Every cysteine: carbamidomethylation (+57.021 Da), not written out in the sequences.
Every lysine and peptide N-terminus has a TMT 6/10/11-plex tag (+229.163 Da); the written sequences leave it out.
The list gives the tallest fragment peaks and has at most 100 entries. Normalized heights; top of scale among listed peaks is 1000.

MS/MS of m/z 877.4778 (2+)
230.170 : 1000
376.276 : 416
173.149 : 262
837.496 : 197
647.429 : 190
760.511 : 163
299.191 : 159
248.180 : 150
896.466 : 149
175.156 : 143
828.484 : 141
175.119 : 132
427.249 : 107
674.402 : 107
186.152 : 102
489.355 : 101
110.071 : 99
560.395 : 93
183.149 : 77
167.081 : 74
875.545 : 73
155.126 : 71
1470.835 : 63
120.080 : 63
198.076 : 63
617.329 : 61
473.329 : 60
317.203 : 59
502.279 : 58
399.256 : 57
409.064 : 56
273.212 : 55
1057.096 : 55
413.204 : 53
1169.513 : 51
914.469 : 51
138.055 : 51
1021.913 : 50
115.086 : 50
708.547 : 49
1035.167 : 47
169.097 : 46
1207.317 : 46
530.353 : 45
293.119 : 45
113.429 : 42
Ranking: {"SQGPS(ph)LDLSALK": "95%"}
Modified residues: phosphorylation on S5
Formula: C68[13C]8H131N16[15N]2O26P
Intensity explained: 48%
Bonds covered: 8 of 11
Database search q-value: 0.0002
From protein: Formin-like protein 1 (FMNL1, O95466)
Protein positions: 685-696
Organism: Homo sapiens
Precursor neutral mass: 1752.941 Da
Residues whose order the peaks leave open: Q2-G3, P4-L6
Interpreted peaks:
whole tag 230.170
b1+ 317.203
y1+ 376.276
b2-H2O+ 427.249
y2+ 489.355
b3+ 502.279
y3+ 560.395
y4+ 647.429
y5+ 760.511
precursor-H3PO4++ 828.484
y6+ 875.545
b7-H3PO4+ 896.466

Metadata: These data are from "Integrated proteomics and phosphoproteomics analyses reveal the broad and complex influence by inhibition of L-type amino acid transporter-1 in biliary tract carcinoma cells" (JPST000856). In terms of species, the sample is from Homo sapiens. The sample: strain: HuCCT1; material: biliary tract cancer cells; extract: IMAC phosphopeptide enrichment. The digesting enzyme was trypsin. The mass spectrometer was Q Exactive.